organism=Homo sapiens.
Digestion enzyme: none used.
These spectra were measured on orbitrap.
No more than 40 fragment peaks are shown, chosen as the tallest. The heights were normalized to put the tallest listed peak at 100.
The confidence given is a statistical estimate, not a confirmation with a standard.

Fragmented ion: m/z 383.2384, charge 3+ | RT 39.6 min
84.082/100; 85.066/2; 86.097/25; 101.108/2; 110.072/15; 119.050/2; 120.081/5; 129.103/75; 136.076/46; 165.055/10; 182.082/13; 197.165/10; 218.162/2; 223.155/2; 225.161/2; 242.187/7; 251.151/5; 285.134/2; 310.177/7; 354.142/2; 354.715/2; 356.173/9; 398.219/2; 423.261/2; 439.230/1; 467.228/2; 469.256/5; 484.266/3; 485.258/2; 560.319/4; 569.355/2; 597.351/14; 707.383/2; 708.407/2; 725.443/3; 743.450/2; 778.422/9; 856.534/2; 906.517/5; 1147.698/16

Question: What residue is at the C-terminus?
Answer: Tyrosine [Y].

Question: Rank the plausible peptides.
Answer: KIKAFHLKY
ID confidence: near certain

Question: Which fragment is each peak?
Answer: 84.082 immonium K-NH3, 86.097 immonium L/I, 101.108 a1, 110.072 immonium H, 120.081 immonium F, 136.076 immonium Y, 182.082 y1, 225.161 b2-NH3, 242.187 b2, 310.177 y2, 354.715 b6-NH3(2+), 356.173 int(AFH), 398.219 int(FHL), 423.261 y3, 469.256 int(AFHL), 484.266 int(KAFH), 560.319 y4, 707.383 y5, 708.407 b6-NH3, 725.443 b6, 778.422 y6, 906.517 y7, 1147.698 prec

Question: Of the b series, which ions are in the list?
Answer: b2 and b6.